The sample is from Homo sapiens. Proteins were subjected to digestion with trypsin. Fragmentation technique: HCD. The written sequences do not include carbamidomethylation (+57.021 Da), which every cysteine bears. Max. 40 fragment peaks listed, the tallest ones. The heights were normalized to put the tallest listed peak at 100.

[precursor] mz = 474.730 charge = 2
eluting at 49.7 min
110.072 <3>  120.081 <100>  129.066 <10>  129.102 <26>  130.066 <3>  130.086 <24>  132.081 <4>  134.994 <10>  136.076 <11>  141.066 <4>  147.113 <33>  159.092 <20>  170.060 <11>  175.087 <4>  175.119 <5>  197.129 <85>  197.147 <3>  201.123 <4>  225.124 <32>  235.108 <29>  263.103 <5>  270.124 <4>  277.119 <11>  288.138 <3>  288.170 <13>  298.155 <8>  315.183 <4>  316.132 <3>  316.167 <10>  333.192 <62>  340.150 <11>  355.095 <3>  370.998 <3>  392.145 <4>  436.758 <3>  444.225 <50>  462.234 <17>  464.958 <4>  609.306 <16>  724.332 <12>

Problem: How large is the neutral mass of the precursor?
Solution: It is 947.445 Da, since (m/z − 1.00728) × 2 gives that value.

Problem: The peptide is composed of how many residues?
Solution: The peptide is 7 residues long.

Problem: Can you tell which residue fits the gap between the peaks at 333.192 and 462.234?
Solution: Measured gap 129.042 versus residue mass 129.043: a match to glutamate (E).

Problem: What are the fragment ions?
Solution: y1 +K = 147.11 | y2 +W = 333.19 | y3 +E = 462.23 | y4 +F = 609.31 | y5 +D = 724.33 | b2 +(-17.03)-QL = 225.12 | b3 +D = 340.15 | y1-H2O = 129.10 | y1-NH3 = 130.09 | y2-H2O = 315.18 | y2-NH3 = 316.17 | y3-H2O = 444.23 | a2 = 197.13 | DF-CO internal = 235.11 | DF internal = 263.10 | FE internal = 277.12 | DFE internal = 392.15 | immonium F = 120.08 | immonium W = 159.09

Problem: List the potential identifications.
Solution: (-17.03)-QLDFEWK
Estimated probability: 0.90

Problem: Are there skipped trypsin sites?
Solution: Missed cleavages: none.

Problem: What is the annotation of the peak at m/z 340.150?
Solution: That peak, m/z 340.150, is b3: the first 3 residues (QLD), charge 1+.

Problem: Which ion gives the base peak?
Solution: Peak m/z 120.081 -> immonium F: the immonium ion of phenylalanine.